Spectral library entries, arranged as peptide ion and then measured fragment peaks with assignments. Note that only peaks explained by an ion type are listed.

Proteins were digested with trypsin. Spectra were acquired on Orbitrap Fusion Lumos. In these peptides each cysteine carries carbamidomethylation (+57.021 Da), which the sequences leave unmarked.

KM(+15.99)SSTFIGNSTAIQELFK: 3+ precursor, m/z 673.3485
171.112 10 int(IG)
172.071 11 int(GN)
242.149 10 int(IQ)
258.108 19 int(QE)
294.181 27 y(2)
371.192 18 int(IQE)
407.266 18 y(3)
442.230 11 int(AIQE)
533.239 12 b(5)-H2O
536.304 18 y(4)
551.250 19 b(5)
634.319 17 b(6)-CH4SO
646.350 10 y(5)-H2O
647.341 17 y(5)-NH3
664.365 42 y(5)
680.306 11 b(6)-H2O
698.318 100 b(6)
747.398 11 b(7)-CH4SO
777.448 57 y(6)
804.423 12 b(8)-CH4SO
811.401 33 b(7)
848.487 68 y(7)
868.421 23 b(8)
949.533 39 y(8)
982.465 11 b(9)
1036.563 17 y(9)
1190.606 19 y(11)-NH3
1207.631 18 y(11)
Est. probability: 99%

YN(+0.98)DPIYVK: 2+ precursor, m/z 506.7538
129.102 13 y(1)-H2O
130.086 7 y(1)-NH3
136.076 100 Y immonium
147.113 15 y(1)
183.149 6 int(PI-CO)
211.144 7 int(PI)
246.181 8 y(2)
251.103 16 a(2)
279.098 12 b(2)
326.172 7 int(DPI)
374.208 11 int(PIY)
394.124 5 b(3)
409.245 17 y(3)
441.197 7 int(N(+0.98)DPI)
473.276 4 int(PIYV)
489.235 6 int(DPIY)
604.262 7 b(5)
619.380 41 y(5)
734.406 15 y(6)
849.432 22 y(7)
Est. probability: 99%